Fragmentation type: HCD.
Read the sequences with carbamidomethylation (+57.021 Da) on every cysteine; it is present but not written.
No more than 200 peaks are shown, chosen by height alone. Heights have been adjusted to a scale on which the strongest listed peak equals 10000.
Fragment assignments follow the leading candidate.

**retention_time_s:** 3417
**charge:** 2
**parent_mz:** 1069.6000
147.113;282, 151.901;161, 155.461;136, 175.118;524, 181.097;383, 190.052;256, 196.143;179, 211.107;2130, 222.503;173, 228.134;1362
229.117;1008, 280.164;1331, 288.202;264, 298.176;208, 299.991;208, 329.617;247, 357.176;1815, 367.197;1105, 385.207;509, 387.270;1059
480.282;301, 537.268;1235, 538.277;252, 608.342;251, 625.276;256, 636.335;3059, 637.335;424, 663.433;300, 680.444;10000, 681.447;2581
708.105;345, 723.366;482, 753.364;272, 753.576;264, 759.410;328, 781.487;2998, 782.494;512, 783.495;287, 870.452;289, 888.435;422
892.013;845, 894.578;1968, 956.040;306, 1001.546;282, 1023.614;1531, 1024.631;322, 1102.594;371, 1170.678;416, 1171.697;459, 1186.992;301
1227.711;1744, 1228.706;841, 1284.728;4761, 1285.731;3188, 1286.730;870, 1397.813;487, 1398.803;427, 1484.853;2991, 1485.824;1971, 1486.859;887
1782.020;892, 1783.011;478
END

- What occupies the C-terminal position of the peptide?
  Residue: arginine (R).

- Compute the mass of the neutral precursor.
  It is 2137.185 Da, since (m/z − 1.00728) × 2 gives that value.

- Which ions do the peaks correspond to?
  * 175.118 = y1 +R
* 288.202 = y2 +L
* 387.270 = y3 +V
* 680.444 = y6 +PPV
* 781.487 = y7 +T
* 894.578 = y8 +I
* 1023.614 = y9 +E
* 1170.678 = y10 +F
* 1227.711 = y11 +G
* 1284.728 = y12 +G
* 1397.813 = y13 +L
* 1484.853 = y14 +S
* 1782.020 = y17 +PTV
* 229.117 = b2 +(+42.01)-SV
* 357.176 = b3 +Q
* 211.107 = b2-18
* 537.268 = b5-18
* 636.335 = b6-18
* 723.366 = b7-18
* 228.134 = internal VQ
* 280.164 = internal PTV-18
* 298.176 = internal PTV
* 385.207 = internal PTVS
* 637.335 = b6-18 iso1
* 681.447 = y6 iso1
* 782.494 = y7 iso1
* 783.495 = y7 iso2
* 1228.706 = y11 iso1
* 1285.731 = y12 iso1
* 1286.730 = y12 iso2
* 1783.011 = y17 iso1

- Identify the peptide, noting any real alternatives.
  (+42.01)-SVQPTVSLGGFEITPPVVLR
Conf.: 99%

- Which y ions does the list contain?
  y1, y2, y3, y6, y7, y8, y9, y10, y11, y12, y13, y14 and y17.